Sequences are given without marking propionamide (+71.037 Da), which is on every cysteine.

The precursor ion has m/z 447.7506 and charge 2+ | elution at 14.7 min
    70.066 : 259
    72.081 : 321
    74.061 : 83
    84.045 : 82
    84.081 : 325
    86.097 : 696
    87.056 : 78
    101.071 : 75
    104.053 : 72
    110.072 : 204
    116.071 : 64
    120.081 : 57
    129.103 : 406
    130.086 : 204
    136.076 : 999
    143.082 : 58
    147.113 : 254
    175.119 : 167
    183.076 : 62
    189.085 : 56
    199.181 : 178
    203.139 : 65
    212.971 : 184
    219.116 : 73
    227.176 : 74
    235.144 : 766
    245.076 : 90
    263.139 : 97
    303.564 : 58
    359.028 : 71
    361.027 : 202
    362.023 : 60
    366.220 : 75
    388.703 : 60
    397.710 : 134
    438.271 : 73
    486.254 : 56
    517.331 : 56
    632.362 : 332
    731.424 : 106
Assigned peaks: [(147.113, "y1"), (517.331, "y4"), (632.362, "y5"), (731.424, "y6"), (366.220, "y6++"), (263.139, "b2"), (129.103, "y1-H2O"), (130.086, "y1-NH3"), (235.144, "a2"), (486.254, "int DKLE"), (72.081, "Imm-V"), (84.045, "Imm-E-H2O"), (84.081, "Imm-K-NH3"), (86.097, "Imm-L/I"), (136.076, "Imm-Y")]
Rank 1: YVDKLEK
Match confidence: 0.95
Not ruled out: nothing close
Calculated mass: 893.4858 Da; Precursor error: +0.9 ppm; Bonds covered: 4 of 6; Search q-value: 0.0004; Measured neutral mass: 893.487 Da; Order not fixed by the main ion series: K4-E6

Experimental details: This sample is of Bos taurus origin. Recorded for this sample: strain: German Holstein; material: kidney cortex and medulla; medium: total mixed ration, 15% crude protein. The sample was digested using trypsin. Source instrument: Q Exactive HF.